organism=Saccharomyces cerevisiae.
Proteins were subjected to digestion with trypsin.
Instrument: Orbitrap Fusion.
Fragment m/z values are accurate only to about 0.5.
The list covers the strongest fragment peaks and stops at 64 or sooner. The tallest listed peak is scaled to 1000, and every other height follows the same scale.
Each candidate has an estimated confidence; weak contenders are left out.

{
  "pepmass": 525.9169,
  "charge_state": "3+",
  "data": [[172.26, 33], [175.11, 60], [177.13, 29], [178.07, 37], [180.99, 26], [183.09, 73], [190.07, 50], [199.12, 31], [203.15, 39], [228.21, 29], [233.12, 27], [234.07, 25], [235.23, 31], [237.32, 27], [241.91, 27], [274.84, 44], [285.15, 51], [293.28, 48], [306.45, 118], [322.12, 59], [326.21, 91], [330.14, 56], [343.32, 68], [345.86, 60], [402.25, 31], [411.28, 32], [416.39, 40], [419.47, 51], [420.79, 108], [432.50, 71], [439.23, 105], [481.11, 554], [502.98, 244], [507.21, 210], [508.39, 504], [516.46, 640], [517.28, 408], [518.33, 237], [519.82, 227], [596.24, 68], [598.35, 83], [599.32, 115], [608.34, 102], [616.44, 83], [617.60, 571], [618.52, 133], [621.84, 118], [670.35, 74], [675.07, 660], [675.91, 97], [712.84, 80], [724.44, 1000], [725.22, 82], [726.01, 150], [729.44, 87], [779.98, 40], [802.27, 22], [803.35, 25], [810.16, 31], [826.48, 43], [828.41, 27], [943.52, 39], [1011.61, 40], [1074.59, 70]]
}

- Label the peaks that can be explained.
  175.11 y1 +R, 416.39 y6 2+, 481.11 y7 2+ +E, 617.60 y10 2+ +SGE, 724.44 y12 2+ +VD, 228.21 b2 +KV, 343.32 b3 +D, 172.26 b3 2+, 616.44 b6 +SGE, 508.39 b9 2+ +ERN, 608.34 y10-H2O 2+, 326.21 b3-NH3, 598.35 b6-H2O, 675.07 y11 2+ or y5

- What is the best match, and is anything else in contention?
  * KVDSGEERNEQER	secure, 99%